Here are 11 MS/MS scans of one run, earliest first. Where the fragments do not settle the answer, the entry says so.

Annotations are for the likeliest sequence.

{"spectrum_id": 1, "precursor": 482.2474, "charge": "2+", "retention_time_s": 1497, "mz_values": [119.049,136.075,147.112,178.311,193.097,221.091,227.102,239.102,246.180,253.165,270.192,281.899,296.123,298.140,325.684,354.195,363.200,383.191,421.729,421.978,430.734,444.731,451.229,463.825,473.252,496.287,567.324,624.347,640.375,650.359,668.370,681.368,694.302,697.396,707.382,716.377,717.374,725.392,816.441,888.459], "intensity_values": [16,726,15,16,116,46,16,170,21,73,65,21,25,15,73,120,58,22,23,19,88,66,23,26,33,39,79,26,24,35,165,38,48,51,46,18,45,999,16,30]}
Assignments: y2 239.10; y3 296.12; y7 694.30; b2 270.19; b4 496.29; b5 567.32; b6 668.37; b7 725.39; b7(2+) 363.20; b8 888.46; b8(2+) 444.73; y2-H2O 221.09; b2-NH3 253.17; b6-H2O 650.36; b6-H2O(2+) 325.68; b7-H2O 707.38; b7-H2O(2+) 354.20; a6 640.38; a7 697.40; internal-PE 227.10; internal-PEA 298.14; Imm-Y 136.08
Possible peptides:
1) IRPEATGYG 99%
Modifications: none
Cleavages seen: 6 of 8
Precursor neutral mass: 962.480 Da

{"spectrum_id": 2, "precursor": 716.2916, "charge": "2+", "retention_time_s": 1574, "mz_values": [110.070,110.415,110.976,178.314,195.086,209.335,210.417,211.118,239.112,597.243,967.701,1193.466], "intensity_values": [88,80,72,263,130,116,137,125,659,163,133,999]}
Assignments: b2 239.11; b11 1193.47; b11(2+) 597.24; a2 211.12; internal-HG 195.09; Imm-H 110.07
Possible peptides:
1) THPEMQGMSHGGY 60%
Precursor neutral mass: 1430.569 Da

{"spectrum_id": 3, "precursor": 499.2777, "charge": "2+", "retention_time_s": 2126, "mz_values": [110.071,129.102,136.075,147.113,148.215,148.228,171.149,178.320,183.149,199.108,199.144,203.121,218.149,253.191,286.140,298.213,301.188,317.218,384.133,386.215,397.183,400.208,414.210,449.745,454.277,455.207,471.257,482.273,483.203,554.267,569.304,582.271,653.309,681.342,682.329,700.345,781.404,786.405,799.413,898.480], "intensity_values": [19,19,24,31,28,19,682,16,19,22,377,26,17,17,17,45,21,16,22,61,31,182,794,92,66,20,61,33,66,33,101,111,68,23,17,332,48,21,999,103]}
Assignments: y1 147.11; y2 218.15; y3 317.22; y4 454.28; y5 569.30; y6 700.35; y7 799.41; y7(2+) 400.21; y8 898.48; y8(2+) 449.75; b2 199.14; b3 298.21; b6 681.34; y1-H2O 129.10; y6-H2O 682.33; y7-H2O 781.40; a2 171.15; internal-MDH 384.13; internal-VMDH 483.20; Imm-H 110.07
Possible peptides:
1) VVVMDHVAK 99%
Modifications: none
Cleavages seen: 8 of 8
Precursor neutral mass: 996.541 Da

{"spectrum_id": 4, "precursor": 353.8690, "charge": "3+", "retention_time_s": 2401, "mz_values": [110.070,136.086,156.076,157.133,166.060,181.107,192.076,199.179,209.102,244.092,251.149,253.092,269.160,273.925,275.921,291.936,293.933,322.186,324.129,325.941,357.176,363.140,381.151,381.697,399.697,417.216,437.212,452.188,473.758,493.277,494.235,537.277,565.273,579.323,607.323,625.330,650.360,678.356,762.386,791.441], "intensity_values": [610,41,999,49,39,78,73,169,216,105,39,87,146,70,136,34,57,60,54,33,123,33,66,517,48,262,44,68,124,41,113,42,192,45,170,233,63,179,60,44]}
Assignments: y1 156.08; y2 269.16; y5 625.33; y6 762.39; y6(2+) 381.70; y7(2+) 417.22; y8(2+) 473.76; b6 678.36; b7 791.44; y2-H2O 251.15; y4-NH3 493.28; y5-H2O 607.32; a2 199.18; a6 650.36; internal-AH-CO 181.11; internal-AH 209.10; internal-DQ 244.09; internal-HD 253.09; internal-LAH 322.19; internal-AHD 324.13; internal-DQL 357.18; internal-HDQ 381.15; internal-LAHD 437.21; internal-AHDQ 452.19; internal-HDQL 494.24; Imm-H 110.07
Possible peptides:
1) LLAHDQLLH 85%
2) LIAHDQLLH 10%
Mass alone cannot separate the I and L versions.
Modifications: none
Cleavages seen: 7 of 8
Precursor neutral mass: 1058.585 Da

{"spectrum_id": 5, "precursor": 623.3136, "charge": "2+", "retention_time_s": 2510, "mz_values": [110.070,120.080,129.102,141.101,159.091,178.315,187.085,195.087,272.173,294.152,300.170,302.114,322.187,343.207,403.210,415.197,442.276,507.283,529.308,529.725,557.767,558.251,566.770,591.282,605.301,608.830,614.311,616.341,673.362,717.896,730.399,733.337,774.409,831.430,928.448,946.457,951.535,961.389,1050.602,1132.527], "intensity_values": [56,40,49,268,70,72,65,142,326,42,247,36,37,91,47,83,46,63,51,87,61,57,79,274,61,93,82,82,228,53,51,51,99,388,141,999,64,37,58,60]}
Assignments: y2 272.17; y3 343.21; y4 442.28; y5 529.31; y6 616.34; y7 673.36; y8 774.41; y9 831.43; y10 946.46; y11 1132.53; y11(2+) 566.77; b2 300.17; b3 415.20; y10-H2O 928.45; y11-H2O(2+) 557.77; y11-NH3(2+) 558.25; p-H2O(2+) 614.31; internal-WN[Deamidated] 302.11; Imm-W 159.09
Possible peptides:
1) LWN[Deamidated]GTGSSVAPR 99%
Modifications: deamidation on N3
Cleavages seen: 10 of 11
Precursor neutral mass: 1244.613 Da

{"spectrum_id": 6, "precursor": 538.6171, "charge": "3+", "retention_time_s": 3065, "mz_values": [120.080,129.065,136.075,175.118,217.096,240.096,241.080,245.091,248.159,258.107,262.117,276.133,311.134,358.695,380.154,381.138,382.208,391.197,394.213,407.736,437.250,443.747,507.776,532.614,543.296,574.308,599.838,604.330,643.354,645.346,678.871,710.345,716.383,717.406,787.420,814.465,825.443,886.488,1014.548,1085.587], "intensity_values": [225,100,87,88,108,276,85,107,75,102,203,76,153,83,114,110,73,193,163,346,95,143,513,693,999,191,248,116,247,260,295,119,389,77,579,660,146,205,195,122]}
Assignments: y1 175.12; y3 437.25; y4 574.31; y5 645.35; y6 716.38; y6(2+) 358.70; y7 787.42; y7(2+) 394.21; y8 886.49; y8(2+) 443.75; y10 1014.55; y10(2+) 507.78; y11 1085.59; y11(2+) 543.30; y12(2+) 599.84; y13(2+) 643.35; y14(2+) 678.87; b2 258.11; b2-H2O 240.10; b2-NH3 241.08; b3-H2O 311.13; b8-H2O 710.35; p-H2O(3+) 532.61; internal-AG 129.07; Imm-Y 136.08
Possible peptides:
1) Q[Deamidated]QASIAGAVAAAHYVR 70%
2) QQ[Deamidated]ASIAGAVAAAHYVR 25%
Localization is not certain.
Precursor neutral mass: 1612.829 Da

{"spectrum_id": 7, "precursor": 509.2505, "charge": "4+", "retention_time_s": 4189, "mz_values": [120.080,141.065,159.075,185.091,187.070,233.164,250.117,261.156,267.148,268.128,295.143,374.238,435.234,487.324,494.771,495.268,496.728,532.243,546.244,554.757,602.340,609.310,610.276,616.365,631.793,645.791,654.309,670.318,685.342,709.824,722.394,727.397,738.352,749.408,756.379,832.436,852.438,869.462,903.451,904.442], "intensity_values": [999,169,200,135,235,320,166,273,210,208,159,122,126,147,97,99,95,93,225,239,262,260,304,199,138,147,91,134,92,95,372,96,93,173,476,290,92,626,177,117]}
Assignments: y2 261.16; y3 374.24; y4 487.32; b2 187.07; b6 670.32; y13-NH3(2+) 738.35; b3-H2O 268.13; a2 159.08
Possible peptides:
1) GEVQQQLALAQAQELINK plus an iron(III) ion in place of three protons (+52.911 Da), site not determined 40%
Precursor neutral mass: 2032.973 Da

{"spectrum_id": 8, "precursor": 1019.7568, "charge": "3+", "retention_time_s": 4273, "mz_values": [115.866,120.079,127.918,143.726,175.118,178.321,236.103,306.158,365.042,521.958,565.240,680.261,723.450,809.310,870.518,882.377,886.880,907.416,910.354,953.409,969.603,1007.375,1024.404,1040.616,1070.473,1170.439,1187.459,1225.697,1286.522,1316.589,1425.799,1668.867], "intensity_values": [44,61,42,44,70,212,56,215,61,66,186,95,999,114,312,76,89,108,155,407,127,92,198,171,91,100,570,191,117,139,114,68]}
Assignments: y1 175.12; y2 306.16; y5 565.24; y6 680.26; y7 809.31; y8 910.35; y9 1024.40; y10 1187.46; y11 1286.52; b8 882.38; b9 953.41; y9-NH3 1007.38; y10-NH3 1170.44; Imm-F 120.08
Possible peptides:
1) SAEEAAHWAPSSFTC[Nethylmaleimide]AVYNTEDGSDMR 90%
Modifications: N-ethylmaleimide on C15
Cleavages seen: 11 of 26
Precursor neutral mass: 3056.249 Da

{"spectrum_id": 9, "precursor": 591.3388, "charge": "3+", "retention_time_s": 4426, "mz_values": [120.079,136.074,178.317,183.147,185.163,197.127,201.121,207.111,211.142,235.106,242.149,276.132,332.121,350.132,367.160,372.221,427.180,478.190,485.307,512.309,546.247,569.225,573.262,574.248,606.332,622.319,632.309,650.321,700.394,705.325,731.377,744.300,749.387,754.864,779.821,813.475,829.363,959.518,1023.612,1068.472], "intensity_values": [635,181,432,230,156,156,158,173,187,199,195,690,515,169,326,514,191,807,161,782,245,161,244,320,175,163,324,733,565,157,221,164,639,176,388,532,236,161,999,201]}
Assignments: y4 372.22; y5 485.31; y7 700.39; y8 813.48; y10 1023.61; y10(2+) 512.31; b7 650.32; b8 749.39; b10 959.52; b7-H2O 632.31; b8-H2O 731.38; internal-PL-CO 183.15; internal-VP 197.13; internal-LS 201.12; internal-PL 211.14; internal-QL 242.15
Possible peptides:
1) GHSGPTIVPLLSQLPAGK 90%
Modifications: none
Cleavages seen: 6 of 17
Precursor neutral mass: 1770.995 Da

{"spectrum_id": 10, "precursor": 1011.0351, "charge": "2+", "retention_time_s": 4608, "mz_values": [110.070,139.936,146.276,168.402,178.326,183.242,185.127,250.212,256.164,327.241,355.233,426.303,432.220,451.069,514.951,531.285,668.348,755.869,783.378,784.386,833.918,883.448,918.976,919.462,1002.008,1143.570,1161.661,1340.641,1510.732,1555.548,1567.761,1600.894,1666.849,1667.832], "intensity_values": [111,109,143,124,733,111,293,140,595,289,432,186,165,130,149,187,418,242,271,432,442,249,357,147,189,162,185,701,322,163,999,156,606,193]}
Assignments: y3 432.22; y4 531.29; y5 668.35; y6 783.38; y11 1340.64; y13 1510.73; y13(2+) 755.87; y14 1567.76; y14(2+) 784.39; y15 1666.85; y15(2+) 833.92; y16(2+) 883.45; y17(2+) 918.98; b2 185.13; b3 256.16; b4 355.23; a4 327.24; Imm-H 110.07
Possible peptides:
1) ALAVVGGISEDLIDHVQER 99%
Modifications: none
Cleavages seen: 10 of 18
Precursor neutral mass: 2020.056 Da

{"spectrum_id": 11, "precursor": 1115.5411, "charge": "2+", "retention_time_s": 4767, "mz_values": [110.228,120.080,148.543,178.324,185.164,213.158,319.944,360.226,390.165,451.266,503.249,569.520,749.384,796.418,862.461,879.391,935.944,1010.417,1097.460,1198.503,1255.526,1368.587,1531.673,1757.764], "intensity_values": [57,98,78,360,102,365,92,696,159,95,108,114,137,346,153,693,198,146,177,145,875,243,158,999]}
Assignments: y9 1010.42; y10 1097.46; y11 1198.50; y12 1255.53; y13 1368.59; y14 1531.67; y16 1757.76; y16(2+) 879.39; y17(2+) 935.94; b2 213.16; b3 360.23; b7 862.46; a2 185.16; internal-PEY 390.17; internal-LPEY 503.25; Imm-F 120.08
Possible peptides:
1) VLFLPEYIGTSSGYQN[Deamidated]NNRG 30%
2) VLFLPEYIGTSSGYQNNN[Deamidated]RG 25%
3) VLFLPEYIGTSSGYQNN[Deamidated]NRG 20%
4) VLFLPEYIGTSSGYQ[Deamidated]NNNRG 15%
Localization is not certain.
Precursor neutral mass: 2229.068 Da

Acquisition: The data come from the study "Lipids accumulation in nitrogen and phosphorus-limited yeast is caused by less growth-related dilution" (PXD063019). Organisms in this study: Yarrowia lipolytica and Rhodotorula toruloides. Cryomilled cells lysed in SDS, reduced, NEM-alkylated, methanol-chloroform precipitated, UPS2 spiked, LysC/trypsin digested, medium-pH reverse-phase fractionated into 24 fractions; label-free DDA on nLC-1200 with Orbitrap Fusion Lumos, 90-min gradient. Sample details: strain: IFO0880; material: cells; method: label-free data-dependent acquisition, Orbitrap Fusion Lumos. Enzyme: trypsin. How were the ions fragmented? By HCD.